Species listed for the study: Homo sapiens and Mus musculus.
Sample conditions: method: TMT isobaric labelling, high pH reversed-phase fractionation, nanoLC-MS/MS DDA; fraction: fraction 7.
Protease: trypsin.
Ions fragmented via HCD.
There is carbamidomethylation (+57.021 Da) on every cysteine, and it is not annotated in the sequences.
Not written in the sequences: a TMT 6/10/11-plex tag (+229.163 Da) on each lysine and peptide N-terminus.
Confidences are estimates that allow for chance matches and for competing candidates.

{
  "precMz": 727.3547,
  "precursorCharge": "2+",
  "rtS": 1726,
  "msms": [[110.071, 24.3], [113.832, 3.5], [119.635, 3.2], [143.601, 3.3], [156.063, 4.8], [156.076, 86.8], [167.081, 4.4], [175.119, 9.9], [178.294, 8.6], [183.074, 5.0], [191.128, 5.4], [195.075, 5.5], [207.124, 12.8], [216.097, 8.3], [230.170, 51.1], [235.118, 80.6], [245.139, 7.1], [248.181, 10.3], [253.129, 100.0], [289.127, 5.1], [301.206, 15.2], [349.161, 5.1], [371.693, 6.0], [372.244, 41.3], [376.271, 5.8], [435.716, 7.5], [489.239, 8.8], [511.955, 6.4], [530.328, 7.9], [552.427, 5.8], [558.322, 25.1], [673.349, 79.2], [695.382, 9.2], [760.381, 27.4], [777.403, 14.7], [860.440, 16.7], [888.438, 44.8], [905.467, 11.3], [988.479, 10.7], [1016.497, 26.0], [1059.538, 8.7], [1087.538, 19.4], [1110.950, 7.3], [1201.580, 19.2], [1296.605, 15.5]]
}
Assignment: AAWDSQQANPH [0.99]
Modifications: only the fixed ones
Monoisotopic mass: 1452.6949 Da
Precursor mass error: -0.0 ppm
Explained intensity: 78%
Bond coverage: 10 of 10
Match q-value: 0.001
Measured neutral mass: 1452.695 Da
Order not fixed by the main ion series: none
Peak labels: 110.071 is imm H, 156.076 is y1, 216.097 is internal SQ, 230.170 is whole tag, 235.118 is y2-H2O, 253.129 is y2, 301.206 is b1, 349.161 is y3-H2O, 372.244 is b2, 530.328 is a3, 558.322 is b3, 673.349 is b4, 760.381 is b5, 860.440 is a6, 888.438 is b6, 1016.497 is b7, 1059.538 is a8, 1087.538 is b8, 1201.580 is b9